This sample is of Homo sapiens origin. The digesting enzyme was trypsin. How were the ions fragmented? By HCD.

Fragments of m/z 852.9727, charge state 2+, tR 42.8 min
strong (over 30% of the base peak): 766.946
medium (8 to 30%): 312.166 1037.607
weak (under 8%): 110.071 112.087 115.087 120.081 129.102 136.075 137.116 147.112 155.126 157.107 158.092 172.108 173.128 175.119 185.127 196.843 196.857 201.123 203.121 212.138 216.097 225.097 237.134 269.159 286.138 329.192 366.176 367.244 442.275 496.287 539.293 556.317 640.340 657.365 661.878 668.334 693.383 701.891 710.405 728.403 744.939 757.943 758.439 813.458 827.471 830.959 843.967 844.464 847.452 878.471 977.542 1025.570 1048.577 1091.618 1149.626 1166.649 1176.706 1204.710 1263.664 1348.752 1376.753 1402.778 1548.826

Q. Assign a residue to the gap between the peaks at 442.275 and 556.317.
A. Subtraction gives 114.042, which matches the residue mass of asparagine (N) (114.043).

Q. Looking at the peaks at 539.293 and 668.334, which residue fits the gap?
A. Spacing 129.041 -> glutamate (E), residue mass 129.043.

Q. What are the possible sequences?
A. GDLPREPLVATNLPGR
Confidence: 99%

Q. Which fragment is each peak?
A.
mz,ion
112.087,Imm-R-NH3
157.107,y1-H2O
158.092,y1-NH3
175.119,y1
216.097,int. TN
286.138,b3
312.166,y3-NH3
329.192,y3
367.244,int. LPR
442.275,y4
496.287,int. LPRE
539.293,b5
556.317,y5
640.340,y6-NH3
657.365,y6
661.878,y12^2
668.334,b6
701.891,y13-NH3^2
710.405,y13^2
728.403,y7
757.943,y14-H2O^2
758.439,y14-NH3^2
766.946,y14^2
827.471,y8
843.967,precursor-H2O^2
844.464,precursor-NH3^2
878.471,b8
977.542,b9
1037.607,y10
1048.577,b10
1149.626,b11
1166.649,y11
1263.664,b12
1348.752,a13
1376.753,b13
1402.778,y13-NH3

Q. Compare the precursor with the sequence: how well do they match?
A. Since the calculated m/z is 852.9732, the error works out to -0.6 ppm.